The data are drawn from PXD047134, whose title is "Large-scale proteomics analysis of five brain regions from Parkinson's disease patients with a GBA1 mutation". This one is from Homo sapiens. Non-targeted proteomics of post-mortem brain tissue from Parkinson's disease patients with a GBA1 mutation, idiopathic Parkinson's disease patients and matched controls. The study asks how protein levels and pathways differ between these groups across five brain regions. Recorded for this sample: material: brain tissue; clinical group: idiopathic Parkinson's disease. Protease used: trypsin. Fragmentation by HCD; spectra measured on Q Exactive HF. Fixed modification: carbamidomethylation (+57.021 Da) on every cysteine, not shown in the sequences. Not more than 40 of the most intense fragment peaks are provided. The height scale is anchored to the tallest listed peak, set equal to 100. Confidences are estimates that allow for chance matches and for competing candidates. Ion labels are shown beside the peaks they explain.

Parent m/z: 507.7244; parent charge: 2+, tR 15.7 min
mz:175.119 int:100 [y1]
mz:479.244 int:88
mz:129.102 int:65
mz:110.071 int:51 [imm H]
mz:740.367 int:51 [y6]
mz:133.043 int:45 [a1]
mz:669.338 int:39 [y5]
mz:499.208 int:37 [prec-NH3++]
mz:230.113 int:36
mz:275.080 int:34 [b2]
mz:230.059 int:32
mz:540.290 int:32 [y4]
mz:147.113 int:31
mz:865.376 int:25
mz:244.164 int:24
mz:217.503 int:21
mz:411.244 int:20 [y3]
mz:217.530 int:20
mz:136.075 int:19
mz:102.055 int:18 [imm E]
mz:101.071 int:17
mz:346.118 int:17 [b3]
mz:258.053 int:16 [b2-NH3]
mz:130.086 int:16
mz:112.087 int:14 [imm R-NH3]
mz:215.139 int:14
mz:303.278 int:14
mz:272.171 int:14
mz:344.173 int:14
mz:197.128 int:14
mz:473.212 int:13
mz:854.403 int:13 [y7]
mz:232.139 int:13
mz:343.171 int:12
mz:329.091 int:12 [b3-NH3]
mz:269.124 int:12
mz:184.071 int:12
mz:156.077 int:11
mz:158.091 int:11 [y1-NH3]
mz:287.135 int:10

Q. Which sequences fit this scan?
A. CNAEEHVR [high, 99%]

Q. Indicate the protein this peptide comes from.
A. Lysosome-associated membrane glycoprotein 1 (LAMP1, P11279), residues 338 to 345.

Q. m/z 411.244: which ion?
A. mz=411.244; ion=y3; description=the last 3 residues (HVR), charge 1+